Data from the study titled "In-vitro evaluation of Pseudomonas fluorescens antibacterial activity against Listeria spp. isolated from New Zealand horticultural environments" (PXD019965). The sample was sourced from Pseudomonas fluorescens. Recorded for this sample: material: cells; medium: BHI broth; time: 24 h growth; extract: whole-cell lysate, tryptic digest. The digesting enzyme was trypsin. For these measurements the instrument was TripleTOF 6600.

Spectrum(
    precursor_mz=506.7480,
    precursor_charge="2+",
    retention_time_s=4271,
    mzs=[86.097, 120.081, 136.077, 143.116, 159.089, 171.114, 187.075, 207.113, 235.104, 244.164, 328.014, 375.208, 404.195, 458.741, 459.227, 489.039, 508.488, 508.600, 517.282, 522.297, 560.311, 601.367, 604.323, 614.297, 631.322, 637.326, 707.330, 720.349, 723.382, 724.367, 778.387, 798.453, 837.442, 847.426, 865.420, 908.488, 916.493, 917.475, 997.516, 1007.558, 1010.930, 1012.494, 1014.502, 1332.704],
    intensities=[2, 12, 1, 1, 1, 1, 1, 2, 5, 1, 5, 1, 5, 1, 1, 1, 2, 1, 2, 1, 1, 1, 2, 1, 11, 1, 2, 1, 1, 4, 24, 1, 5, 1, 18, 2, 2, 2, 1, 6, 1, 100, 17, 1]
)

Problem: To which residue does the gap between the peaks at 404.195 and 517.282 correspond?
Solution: Gap: 113.087 | Match: leucine or isoleucine (L/I) | Residue mass: 113.084

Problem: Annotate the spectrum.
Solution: immonium L/I at 86.097, immonium F at 120.081, a2+ at 207.113, b2+ at 235.104, y2+ at 244.164, y3+ at 404.195, y4+ at 517.282, y5-NH3+ at 614.297, y5+ at 631.322, y6+ at 778.387, y7+ at 865.420, parent+ at 1012.494

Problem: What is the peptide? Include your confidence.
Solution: FSFNLC(+57.02)PK
Certainty: 0.99

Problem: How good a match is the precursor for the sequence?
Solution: The theoretical value, m/z 506.7497, yields a relative error of -3.3 ppm.

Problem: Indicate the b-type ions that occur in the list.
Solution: b2.

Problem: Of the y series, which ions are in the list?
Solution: y2, y3, y4, y5, y6 and y7.

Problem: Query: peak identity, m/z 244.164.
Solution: The peak at m/z 244.164 is assigned to y2+, which represents the last 2 residues (PK), charge 1+.